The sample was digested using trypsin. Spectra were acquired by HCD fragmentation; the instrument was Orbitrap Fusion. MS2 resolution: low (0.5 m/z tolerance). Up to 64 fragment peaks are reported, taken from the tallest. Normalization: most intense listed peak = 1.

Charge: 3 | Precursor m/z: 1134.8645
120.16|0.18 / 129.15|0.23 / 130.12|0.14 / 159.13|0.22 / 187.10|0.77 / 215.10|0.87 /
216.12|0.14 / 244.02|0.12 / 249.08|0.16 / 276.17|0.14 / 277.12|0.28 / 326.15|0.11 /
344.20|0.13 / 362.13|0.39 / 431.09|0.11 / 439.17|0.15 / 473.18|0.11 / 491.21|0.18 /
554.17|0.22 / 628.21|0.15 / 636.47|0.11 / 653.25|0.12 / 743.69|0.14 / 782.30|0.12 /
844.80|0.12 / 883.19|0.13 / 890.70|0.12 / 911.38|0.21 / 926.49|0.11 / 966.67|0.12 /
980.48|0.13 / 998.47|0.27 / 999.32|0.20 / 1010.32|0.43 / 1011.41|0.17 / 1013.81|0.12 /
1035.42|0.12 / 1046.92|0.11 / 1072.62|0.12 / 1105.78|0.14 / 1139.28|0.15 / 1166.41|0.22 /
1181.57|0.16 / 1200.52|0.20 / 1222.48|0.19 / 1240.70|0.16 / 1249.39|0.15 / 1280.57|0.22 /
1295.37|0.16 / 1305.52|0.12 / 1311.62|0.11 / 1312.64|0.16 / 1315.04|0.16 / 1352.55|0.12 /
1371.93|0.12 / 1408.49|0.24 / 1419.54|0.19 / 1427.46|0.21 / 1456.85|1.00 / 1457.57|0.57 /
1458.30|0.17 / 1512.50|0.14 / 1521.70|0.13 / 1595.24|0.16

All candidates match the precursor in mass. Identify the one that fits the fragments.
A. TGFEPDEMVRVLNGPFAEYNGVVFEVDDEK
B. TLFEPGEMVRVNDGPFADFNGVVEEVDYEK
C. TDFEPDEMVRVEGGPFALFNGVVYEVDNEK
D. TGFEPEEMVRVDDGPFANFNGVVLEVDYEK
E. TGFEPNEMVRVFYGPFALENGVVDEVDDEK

TLFEPGEMVRVNDGPFADFNGVVEEVDYEK (B). b and y ions matched in the spectrum: 4 for A, 19 for B, 2 for C, 7 for D and 5 for E.

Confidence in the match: secure
Marked peaks:
- y2+, 276.17
- y3+, 439.17
- y4+, 554.17
- y5+, 653.25
- y6+, 782.30
- y7+, 911.38
- y8+, 1010.32
- y10+, 1166.41
- y11+, 1280.57
- y12+, 1427.46
- y19++, 1072.62
- y21++, 1200.52
- y22++, 1249.39
- y23++, 1315.04
- y25++, 1408.49
- y26++, 1456.85
- b2+, 215.10
- b3+, 362.13
- b4+, 491.21
- y22-H2O++, 1240.70
- b3-H2O+, 344.20
- b4-H2O+, 473.18
- a2+, 187.10
- F immonium, 120.16
- y8+ 13C, 1011.41